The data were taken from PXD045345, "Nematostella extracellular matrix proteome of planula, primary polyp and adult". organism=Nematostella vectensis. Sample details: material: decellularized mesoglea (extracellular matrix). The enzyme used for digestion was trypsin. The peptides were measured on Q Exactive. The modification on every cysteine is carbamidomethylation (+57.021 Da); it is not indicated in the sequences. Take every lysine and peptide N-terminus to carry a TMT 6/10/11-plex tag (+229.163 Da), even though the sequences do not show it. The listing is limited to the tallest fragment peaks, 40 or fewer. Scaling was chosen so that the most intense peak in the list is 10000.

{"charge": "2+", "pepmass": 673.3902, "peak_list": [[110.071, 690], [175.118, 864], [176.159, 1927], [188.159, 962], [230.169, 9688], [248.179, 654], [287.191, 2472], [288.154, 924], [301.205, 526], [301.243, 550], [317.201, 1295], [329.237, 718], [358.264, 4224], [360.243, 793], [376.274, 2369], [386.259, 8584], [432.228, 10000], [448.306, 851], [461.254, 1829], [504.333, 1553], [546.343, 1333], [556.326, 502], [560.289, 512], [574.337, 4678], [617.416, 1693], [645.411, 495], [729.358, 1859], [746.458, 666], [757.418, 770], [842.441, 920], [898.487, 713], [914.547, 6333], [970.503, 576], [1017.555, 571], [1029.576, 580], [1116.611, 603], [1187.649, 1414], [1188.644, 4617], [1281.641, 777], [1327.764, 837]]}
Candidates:
1) SDPAEIQK - 99%
PTMs: only the fixed ones | Formula: C53[13C]8H102N12[15N]2O19 | Share of listed intensity explained: 51% | Backbone bonds with an ion: 6 of 7 | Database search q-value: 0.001 | Species: Nematostella vectensis | Order taken from the database: P3-A4
Matched peaks: {"intact tag": 230.17, "b1": 317.20, "y1-H2O": 358.26, "y1": 376.27, "b2": 432.23, "y2": 504.33, "y3": 617.42, "b5": 729.36, "y4": 746.46, "b6": 842.44, "y6": 914.55, "b7": 970.50, "y7": 1029.58}